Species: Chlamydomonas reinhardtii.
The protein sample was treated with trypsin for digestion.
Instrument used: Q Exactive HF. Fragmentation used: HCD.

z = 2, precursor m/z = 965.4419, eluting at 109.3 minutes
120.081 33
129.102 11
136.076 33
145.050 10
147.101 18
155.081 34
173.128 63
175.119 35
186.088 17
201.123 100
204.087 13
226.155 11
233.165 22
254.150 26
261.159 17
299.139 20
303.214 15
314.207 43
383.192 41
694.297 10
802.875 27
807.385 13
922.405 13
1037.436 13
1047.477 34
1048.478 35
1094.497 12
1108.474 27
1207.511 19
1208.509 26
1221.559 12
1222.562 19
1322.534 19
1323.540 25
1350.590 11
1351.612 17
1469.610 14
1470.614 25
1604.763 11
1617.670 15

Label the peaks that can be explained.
{"175.12": "y1", "694.30": "y6", "807.39": "y7", "922.41": "y8", "1037.44": "y9", "1108.47": "y10", "1221.56": "y11", "1350.59": "y12", "299.14": "a2", "136.08": "Imm-Y"}

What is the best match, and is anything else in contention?
  YYPGVEIADDISTESDR | firm
Another precursor seems to contribute: TVLFFDC(+57.02)PEEEMEKR/2 at m/z 965.44, with b2 201.12, y2 303.21, b3 314.21, y8 1047.48, y9 1207.51, y10 1322.53, y11 1469.61